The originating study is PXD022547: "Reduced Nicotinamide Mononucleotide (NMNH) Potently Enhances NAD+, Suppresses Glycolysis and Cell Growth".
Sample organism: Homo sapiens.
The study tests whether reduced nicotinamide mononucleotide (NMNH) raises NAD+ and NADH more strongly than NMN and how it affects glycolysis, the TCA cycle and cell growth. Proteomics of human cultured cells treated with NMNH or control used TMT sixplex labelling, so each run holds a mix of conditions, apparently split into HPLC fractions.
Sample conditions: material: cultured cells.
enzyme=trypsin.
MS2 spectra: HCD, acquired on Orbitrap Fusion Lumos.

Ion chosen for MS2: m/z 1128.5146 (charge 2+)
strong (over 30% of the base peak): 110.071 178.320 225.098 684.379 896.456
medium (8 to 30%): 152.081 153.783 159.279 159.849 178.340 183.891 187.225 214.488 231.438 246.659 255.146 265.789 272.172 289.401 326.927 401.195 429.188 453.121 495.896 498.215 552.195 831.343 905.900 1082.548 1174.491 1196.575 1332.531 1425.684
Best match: HSGFC(+57.02)LETQNWPDAVNQPR, probability 90%
Modifications: carbamidomethylation on C5 | Theoretical neutral mass: 2255.0178 Da | Mass error: -1.4 ppm | Share of listed intensity explained: 64% | Cleavages seen: 8 of 18 | Source protein: Galactose mutarotase (GALM, Q96C23) | Organism: Homo sapiens | Precursor neutral mass: 2255.015 Da | Order taken from the database: H1-S2, G3-F4, C5-E7, T8-Q9, P12-D13, A14-Q17, P18-R19
Interpreted peaks: 684.38 (y6) | 896.46 (y8) | 225.10 (b2) | 110.07 (immonium H) | 1082.55 (y9) | 1196.58 (y10) | 429.19 (b4) | 401.20 (a4) | 1174.49 (b10) | 1425.68 (y12) | 272.17 (y2) | 255.15 (y2-17) | 831.34 (b7) | 905.90 (y15-17^2)